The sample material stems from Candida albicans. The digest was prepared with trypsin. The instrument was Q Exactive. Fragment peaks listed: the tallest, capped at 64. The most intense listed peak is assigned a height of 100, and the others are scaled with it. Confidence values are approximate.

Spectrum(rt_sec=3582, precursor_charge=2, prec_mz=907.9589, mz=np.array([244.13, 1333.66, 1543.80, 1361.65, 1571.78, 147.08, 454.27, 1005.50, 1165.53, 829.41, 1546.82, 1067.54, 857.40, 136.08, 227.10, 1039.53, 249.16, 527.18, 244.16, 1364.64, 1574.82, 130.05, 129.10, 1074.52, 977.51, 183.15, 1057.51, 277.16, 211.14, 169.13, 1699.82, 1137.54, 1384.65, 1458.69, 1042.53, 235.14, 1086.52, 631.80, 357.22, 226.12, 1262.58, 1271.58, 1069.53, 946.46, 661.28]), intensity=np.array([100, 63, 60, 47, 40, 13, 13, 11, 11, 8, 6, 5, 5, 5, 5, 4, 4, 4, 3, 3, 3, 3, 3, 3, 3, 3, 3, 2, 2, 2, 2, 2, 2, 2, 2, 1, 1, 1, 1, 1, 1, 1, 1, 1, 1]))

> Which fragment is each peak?
y1-NH3 130.05, imm Y 136.08, y1 147.08, int PL-CO 183.15, int PL 211.14, y2-H2O 226.12, y2-NH3 227.10, y2 244.13, a2 249.16, b2 277.16, y3 357.22, y4 454.27, b10^2 631.80, a8 977.51, b8 1005.50, a9 1137.54, b9 1165.53, b10 1262.58, a11 1333.66, b11 1361.65, b12 1458.69, a13 1543.80, b13 1571.78

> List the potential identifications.
YLLDTRNEC(cam)PVPLPQ
Reliability: 98%

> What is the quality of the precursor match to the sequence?
The calculated value is m/z 907.9589, and the resulting error is 0.0 ppm.

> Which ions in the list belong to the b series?
b2, b8, b9, b10, b11, b12 and b13.

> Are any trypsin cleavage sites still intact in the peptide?
Cleavage was missed after R6, for a total of 1.